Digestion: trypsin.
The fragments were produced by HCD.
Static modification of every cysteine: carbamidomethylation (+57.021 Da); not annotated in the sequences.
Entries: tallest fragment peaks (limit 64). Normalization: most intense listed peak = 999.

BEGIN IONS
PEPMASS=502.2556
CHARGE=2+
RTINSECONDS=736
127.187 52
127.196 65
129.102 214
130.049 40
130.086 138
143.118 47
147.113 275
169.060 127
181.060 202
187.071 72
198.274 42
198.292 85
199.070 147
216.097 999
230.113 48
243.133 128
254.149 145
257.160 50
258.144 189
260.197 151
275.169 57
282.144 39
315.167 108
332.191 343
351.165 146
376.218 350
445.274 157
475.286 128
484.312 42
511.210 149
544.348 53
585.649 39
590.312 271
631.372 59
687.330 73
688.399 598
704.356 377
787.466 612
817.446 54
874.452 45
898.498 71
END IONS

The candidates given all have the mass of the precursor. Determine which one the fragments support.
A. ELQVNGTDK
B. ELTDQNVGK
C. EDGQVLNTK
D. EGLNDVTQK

The answer is D, EGLNDVTQK. A count of matched b and y ions gives 3 for A, 3 for B, 3 for C and 9 for D.

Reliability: confident
Annotation:
704.356,y6
376.218,y3
147.113,y1
590.312,y5
129.102,y1-H2O
258.144,y2-NH3
511.210,b5-H2O
130.086,y1-NH3
475.286,y4
169.060,b2-H2O
687.330,y6-NH3
187.071,b2
275.169,y2
817.446,y7
257.160,y2-H2O
874.452,y8
282.144,b3-H2O
Further peaks fit a co-eluting peptide: SQVGSVIGQK/2 at m/z 501.78, with b2 216.097, b3 315.167, y3 332.191, y4 445.274, y5 544.348, y6 631.372, y7 688.399, y8 787.466